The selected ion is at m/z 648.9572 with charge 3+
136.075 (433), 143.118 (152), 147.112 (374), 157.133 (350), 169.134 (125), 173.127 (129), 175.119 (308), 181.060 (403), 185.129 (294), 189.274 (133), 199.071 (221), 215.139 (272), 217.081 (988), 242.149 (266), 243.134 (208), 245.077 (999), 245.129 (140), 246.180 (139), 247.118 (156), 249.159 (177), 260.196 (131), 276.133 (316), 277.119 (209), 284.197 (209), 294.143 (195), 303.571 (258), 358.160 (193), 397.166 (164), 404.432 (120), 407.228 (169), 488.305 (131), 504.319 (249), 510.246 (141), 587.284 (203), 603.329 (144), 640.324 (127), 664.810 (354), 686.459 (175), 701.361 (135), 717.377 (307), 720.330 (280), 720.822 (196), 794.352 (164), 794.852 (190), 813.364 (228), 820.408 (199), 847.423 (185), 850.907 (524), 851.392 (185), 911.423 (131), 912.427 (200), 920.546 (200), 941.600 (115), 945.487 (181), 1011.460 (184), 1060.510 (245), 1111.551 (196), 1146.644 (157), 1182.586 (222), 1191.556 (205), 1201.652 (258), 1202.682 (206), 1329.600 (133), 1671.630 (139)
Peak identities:
| m/z | ion |
|---|---|
| 147.11 | y1+ |
| 217.08 | a2+ |
| 245.08 | b2+ |
| 246.18 | y2+ |
| 358.16 | b3+ |
| 397.17 | internal-MQH |
| 488.31 | y4+ |
| 510.25 | internal-LMQH |
| 603.33 | y5+ |
| 664.81 | y11++ |
| 717.38 | y6+ |
| 720.33 | y12-NH3++ |
| 794.35 | y13++ |
| 794.85 | y13++ 13C |
| 850.91 | y14++ |
| 945.49 | y8+ |
| 1060.51 | y9+ |
| 1191.56 | y10+ |
Best match: DELMQHMDEVNDELVK
Match probability: 0.90
Elemental formula: C80H129N21O31S2
Theoretical neutral mass: 1943.8605 Da
Mass error: -5.5 ppm
Explained intensity: 38%
Backbone bonds with an ion: 11 of 15
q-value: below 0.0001
Order not fixed by the main ion series: D1-E2, M4-Q5, E9-V10, E13-L14

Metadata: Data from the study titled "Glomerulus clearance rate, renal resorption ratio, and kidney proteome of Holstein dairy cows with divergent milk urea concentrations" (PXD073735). Sample from Bos taurus. Proteins were digested with trypsin. Recorded on Q Exactive HF.